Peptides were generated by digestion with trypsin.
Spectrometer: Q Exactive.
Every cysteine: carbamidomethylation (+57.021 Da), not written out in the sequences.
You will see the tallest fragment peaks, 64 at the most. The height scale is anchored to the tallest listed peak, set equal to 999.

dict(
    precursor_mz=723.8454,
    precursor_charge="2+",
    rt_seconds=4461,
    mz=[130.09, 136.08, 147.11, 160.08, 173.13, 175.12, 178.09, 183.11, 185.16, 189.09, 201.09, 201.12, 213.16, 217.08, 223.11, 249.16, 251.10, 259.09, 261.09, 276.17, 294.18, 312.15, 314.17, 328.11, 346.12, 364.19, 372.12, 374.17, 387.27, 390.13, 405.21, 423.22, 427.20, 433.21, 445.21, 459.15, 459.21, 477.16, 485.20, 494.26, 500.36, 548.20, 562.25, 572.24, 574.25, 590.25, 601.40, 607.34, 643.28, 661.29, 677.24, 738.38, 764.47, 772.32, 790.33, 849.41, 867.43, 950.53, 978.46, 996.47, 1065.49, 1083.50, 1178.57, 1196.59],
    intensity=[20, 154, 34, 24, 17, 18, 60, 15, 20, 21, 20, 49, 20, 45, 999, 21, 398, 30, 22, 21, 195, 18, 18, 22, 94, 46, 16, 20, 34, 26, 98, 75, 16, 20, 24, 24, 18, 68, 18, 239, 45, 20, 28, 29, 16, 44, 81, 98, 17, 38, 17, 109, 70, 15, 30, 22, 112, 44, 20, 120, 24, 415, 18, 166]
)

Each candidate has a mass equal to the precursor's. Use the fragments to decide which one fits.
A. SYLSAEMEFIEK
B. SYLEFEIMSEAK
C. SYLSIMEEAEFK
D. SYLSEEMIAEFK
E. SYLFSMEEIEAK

D, which is SYLSEEMIAEFK. Count of matched b and y ions: 6 for A, 5 for B, 9 for C, 12 for D and 6 for E.

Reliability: 0.99
Matched peaks: 147.11 -> y1, 294.18 -> y2, 423.22 -> y3, 494.26 -> y4, 607.34 -> y5, 738.38 -> y6, 867.43 -> y7, 996.47 -> y8, 1083.50 -> y9, 1196.59 -> y10, 251.10 -> b2, 364.19 -> b3, 130.09 -> y1-17, 276.17 -> y2-18, 405.21 -> y3-18, 849.41 -> y7-18, 978.46 -> y8-18, 1065.49 -> y9-18, 1178.57 -> y10-18, 433.21 -> b4-18, 562.25 -> b5-18, 223.11 -> a2, 173.13 -> internal LS-28, 183.11 -> internal LS-18, 189.09 -> internal SE-28, 201.09 -> internal AE, 201.12 -> internal LS, 217.08 -> internal SE, 259.09 -> internal EE, 261.09 -> internal EM, 314.17 -> internal IAE, 328.11 -> internal SEE-18, 346.12 -> internal SEE, 372.12 -> internal EEM-18, 374.17 -> internal EMI, 390.13 -> internal EEM, 445.21 -> internal EMIA, 459.21 -> internal LSEE, 477.16 -> internal SEEM, 136.08 -> imm Y